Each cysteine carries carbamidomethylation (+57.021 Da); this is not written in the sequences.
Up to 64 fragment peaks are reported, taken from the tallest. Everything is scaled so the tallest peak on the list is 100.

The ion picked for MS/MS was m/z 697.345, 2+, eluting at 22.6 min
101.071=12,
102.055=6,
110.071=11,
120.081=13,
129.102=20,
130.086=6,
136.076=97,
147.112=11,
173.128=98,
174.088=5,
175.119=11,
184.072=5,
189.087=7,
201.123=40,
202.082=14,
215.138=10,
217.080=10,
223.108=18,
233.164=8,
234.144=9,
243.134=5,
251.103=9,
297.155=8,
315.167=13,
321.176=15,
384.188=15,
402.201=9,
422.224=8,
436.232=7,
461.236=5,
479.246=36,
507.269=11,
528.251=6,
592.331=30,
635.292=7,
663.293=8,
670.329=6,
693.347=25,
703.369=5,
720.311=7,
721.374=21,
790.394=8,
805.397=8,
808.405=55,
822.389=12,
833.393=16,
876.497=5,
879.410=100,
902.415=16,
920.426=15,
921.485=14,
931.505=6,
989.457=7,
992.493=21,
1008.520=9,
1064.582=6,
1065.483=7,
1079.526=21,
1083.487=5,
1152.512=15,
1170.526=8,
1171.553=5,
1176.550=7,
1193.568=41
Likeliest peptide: TVNSIGEWAFNR, probability 0.99
Chemical formula: C62H92N18O19; Bond coverage: 9 of 11; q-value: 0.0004; From protein: Protein GIS4 (GIS4, Q04233); Protein positions: 619-630; Protein's organism: Saccharomyces cerevisiae; Order taken from the database: T1-V2, F10-N11
Labelled peaks: y1 175.119 | y3 436.232 | y4 507.269 | y5 693.347 | y6 822.389 | y7 879.410 | y8 992.493 | y9 1079.526 | y10 1193.568 | b2 201.123 | b3 315.167 | b4 402.201 | y10-NH3 1176.550 | b3-H2O 297.155 | b4-H2O 384.188 | a2 173.128 | int NS-CO 174.088 | int NS-H2O 184.072 | int NS 202.082 | E immonium 102.055 | F immonium 120.081

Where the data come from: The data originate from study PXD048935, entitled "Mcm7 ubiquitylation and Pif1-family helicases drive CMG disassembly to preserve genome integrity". Derived from Saccharomyces cerevisiae. The study asks which proteins partner with the F-box protein Dia2 of the SCF-Dia2 ubiquitin ligase in budding yeast, and which partners depend on the Dia2 TPR domain. Protein A-tagged Dia2 or Dia2∆TPR was immunoprecipitated from S-phase cell extracts. Controls were TAP tag alone and TAP-tagged Sld5 of the CMG helicase. Sample conditions: strain: W303 background; material: cell extract immunoprecipitate; time: mid S-phase; extract: IgG immunoprecipitation, gel lane cut into 40 slices. Proteins were proteolysed with trypsin. For these measurements the instrument was Orbitrap Exploris 480.